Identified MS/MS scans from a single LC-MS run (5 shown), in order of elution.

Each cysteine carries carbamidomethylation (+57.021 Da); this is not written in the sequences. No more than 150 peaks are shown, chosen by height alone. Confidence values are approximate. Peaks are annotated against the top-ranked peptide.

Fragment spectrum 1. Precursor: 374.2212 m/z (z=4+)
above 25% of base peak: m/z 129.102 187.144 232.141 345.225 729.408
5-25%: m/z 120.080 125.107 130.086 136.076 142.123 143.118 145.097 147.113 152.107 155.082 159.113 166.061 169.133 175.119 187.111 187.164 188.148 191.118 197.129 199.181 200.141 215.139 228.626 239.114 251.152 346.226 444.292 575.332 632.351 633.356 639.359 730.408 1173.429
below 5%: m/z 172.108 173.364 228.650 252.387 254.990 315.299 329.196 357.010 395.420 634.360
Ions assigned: 175.119 is y1, 232.141 is y2, 345.225 is y3, 444.292 is y4, 575.332 is y5, 632.351 is y6, 729.408 is y7, 215.139 is b2, 197.129 is b2-H2O, 187.144 is a2, 155.082 is int. PG, 200.141 is int. AK, 239.114 is int. HT, 251.152 is int. IH, 188.148 is a2 isotope, 346.226 is y3 isotope, 633.356 is y6 isotope, 634.360 is y6 2nd isotope, 730.408 is y7 isotope
Peptide call: LTIHTAKPGMVIGR, probability 0.99
Mass error: +0.6 ppm | Matched intensity: 53%

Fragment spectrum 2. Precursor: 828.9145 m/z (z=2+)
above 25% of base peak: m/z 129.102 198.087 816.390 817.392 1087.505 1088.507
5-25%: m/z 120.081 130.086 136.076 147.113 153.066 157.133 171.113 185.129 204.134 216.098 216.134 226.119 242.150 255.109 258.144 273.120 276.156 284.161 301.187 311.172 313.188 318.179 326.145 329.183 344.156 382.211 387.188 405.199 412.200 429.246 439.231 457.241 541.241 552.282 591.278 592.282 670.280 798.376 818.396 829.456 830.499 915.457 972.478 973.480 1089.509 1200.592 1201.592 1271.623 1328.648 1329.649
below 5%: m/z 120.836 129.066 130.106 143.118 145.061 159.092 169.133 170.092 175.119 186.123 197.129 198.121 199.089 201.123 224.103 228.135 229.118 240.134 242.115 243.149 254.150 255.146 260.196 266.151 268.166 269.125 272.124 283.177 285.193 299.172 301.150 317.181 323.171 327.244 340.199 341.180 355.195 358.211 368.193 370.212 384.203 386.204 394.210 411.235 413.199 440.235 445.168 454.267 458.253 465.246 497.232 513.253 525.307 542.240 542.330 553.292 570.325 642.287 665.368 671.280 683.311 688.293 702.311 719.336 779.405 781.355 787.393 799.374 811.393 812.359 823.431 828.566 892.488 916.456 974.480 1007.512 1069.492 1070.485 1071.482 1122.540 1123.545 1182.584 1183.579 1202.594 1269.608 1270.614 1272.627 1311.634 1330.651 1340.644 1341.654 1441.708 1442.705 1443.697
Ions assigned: 147.113 is y1, 204.134 is y2, 318.179 is y3, 465.246 is y4, 552.282 is y5, 665.368 is y6, 779.405 is y7, 892.488 is y8, 1007.512 is y9, 1122.540 is y10, 1269.608 is y11, 1340.644 is y12, 1441.708 is y13, 216.134 is b2, 317.181 is b3, 129.102 is y1-H2O, 130.086 is y1-NH3, 186.123 is y2-H2O, 301.150 is y3-NH3, 198.121 is b2-H2O, 299.172 is b3-H2O, 370.212 is b4-H2O, 120.081 is immonium F, 130.106 is y1-H2O isotope, 1123.545 is y10 isotope, 1270.614 is y11 isotope, 1341.654 is y12 isotope, 1442.705 is y13 isotope, 1443.697 is y13 2nd isotope
Peptide call: SKTAFDDLNISFNGK, probability 0.90
Mass error: -0.6 ppm | Matched intensity: 15%

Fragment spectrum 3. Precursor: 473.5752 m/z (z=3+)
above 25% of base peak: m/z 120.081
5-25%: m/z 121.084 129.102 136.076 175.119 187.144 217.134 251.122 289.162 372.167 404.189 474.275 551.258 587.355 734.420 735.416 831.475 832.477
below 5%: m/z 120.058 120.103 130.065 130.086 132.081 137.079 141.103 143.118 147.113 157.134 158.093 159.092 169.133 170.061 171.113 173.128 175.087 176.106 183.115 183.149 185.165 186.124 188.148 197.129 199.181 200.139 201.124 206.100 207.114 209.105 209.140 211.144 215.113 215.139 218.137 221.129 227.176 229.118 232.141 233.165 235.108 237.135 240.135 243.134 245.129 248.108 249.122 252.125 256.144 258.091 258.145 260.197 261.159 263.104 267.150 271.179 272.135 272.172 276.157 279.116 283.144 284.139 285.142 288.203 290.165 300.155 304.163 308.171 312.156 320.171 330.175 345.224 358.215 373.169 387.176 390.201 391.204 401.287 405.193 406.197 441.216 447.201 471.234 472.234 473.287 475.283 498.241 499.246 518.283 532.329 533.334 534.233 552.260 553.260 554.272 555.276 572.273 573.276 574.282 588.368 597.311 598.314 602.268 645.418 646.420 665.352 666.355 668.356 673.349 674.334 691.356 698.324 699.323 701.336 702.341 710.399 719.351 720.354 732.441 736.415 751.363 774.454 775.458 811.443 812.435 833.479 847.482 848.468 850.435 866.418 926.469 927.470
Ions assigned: 175.119 is y1, 304.163 is y2, 441.216 is y3, 498.241 is y4, 597.311 is y5, 710.399 is y6, 811.443 is y7, 926.469 is y8, 279.116 is b2, 158.093 is y1-NH3, 251.122 is a2, 120.081 is immonium F, 121.084 is immonium F isotope, 252.125 is a2 isotope, 499.246 is y4 isotope, 598.314 is y5 isotope, 927.470 is y8 isotope
Peptide call: MFTIDTLVGHER, probability 0.99
Mass error: +1.0 ppm | Matched intensity: 32%

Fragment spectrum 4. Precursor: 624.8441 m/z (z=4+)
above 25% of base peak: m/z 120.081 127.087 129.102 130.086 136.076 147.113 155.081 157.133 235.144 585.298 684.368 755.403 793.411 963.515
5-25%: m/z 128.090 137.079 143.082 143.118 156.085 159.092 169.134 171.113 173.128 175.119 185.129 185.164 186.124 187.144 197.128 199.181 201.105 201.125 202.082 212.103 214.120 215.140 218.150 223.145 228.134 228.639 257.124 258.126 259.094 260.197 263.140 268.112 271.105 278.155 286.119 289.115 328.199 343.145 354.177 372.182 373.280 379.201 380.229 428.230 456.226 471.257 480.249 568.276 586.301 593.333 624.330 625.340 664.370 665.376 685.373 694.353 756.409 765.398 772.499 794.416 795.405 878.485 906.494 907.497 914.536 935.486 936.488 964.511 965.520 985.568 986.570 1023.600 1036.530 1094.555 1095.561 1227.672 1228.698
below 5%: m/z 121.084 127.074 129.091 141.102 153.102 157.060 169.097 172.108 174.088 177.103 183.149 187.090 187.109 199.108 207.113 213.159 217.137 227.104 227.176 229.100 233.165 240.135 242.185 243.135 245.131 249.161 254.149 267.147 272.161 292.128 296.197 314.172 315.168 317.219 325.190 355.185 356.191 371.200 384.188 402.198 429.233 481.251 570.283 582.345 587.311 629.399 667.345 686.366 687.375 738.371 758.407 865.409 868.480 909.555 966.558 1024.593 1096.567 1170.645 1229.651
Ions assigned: 147.113 is y1, 260.197 is y2, 373.280 is y3, 187.144 is y3(2+), 772.499 is y7, 909.555 is y8, 966.558 is y9, 1023.600 is y10, 1170.645 is y11, 1227.672 is y12, 372.182 is b3, 471.257 is b4, 585.298 is b5, 684.368 is b6, 755.403 is b7, 868.480 is b8, 129.102 is y1-H2O, 130.086 is y1-NH3, 242.185 is y2-H2O, 240.135 is b2-NH3, 120.081 is b2-H2O(2+), 354.177 is b3-H2O, 568.276 is b5-NH3, 667.345 is b6-NH3, 738.371 is b7-NH3, 570.283 is b11-NH3(2+), 254.149 is int. AIS-H2O, 271.105 is int. SNS-H2O, 272.161 is int. AIS, 289.115 is int. SNS, 315.168 is int. ISN, 402.198 is int. ISNS, 586.301 is b5 isotope, 685.373 is b6 isotope, 756.409 is b7 isotope
Peptide call: KQDVNVAISNSLGFGGHNATILLK, probability 0.99
Mass error: -0.9 ppm | Matched intensity: 30%
Likely interfering peptide: GPMGLEALTTMK, charge 2, m/z 624.82; its peaks: 155.081 is b2, 278.155 is y2, 286.119 is b3, 343.145 is b4, 379.201 is y3, 456.226 is b5, 480.249 is y4, 593.333 is y5, 664.370 is y6, 793.411 is y7, 906.494 is y8, 963.515 is y9, 1094.555 is y10

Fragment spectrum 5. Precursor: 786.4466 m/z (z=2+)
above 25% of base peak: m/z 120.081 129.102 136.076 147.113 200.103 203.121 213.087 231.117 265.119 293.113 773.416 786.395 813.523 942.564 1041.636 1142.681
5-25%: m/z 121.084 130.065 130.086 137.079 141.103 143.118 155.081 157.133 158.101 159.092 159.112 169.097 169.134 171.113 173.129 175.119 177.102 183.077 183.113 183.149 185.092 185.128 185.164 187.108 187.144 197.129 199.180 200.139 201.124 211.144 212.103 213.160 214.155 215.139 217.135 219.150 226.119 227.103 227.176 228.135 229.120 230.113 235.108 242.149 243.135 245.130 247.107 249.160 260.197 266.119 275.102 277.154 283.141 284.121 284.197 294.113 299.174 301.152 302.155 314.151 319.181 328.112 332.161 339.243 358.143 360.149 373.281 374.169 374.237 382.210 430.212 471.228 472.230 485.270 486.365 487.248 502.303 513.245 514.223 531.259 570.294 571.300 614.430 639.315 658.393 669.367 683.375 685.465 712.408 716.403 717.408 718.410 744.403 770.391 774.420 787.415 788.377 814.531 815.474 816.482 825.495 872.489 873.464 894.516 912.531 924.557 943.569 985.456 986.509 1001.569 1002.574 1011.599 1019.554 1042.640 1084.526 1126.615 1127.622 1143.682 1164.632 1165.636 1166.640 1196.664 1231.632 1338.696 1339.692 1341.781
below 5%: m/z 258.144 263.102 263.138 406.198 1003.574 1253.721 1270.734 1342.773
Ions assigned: 147.113 is y1, 260.197 is y2, 373.281 is y3, 486.365 is y4, 614.430 is y5, 685.465 is y6, 813.523 is y8, 942.564 is y9, 1041.636 is y10, 1142.681 is y11, 1270.734 is y12, 1341.781 is y13, 231.117 is b2, 302.155 is b3, 430.212 is b4, 531.259 is b5, 129.102 is y1-H2O, 130.086 is y1-NH3, 924.557 is y9-H2O, 1253.721 is y12-NH3, 712.408 is y14-NH3(2+), 513.245 is b5-H2O, 203.121 is a2, 200.103 is int. GAA, 283.141 is int. AQT-H2O, 299.174 is int. VAQ, 301.152 is int. AQT, 814.531 is y8 isotope, 943.569 is y9 isotope, 1042.640 is y10 isotope, 1143.682 is y11 isotope, 1342.773 is y13 isotope
Peptide call: MVAQTVEGAAQLLLK, probability 0.99
Mass error: +2.2 ppm | Matched intensity: 30%

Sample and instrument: Peptides were produced with trypsin as the protease. Instrument: Q Exactive HF (fragmentation by HCD).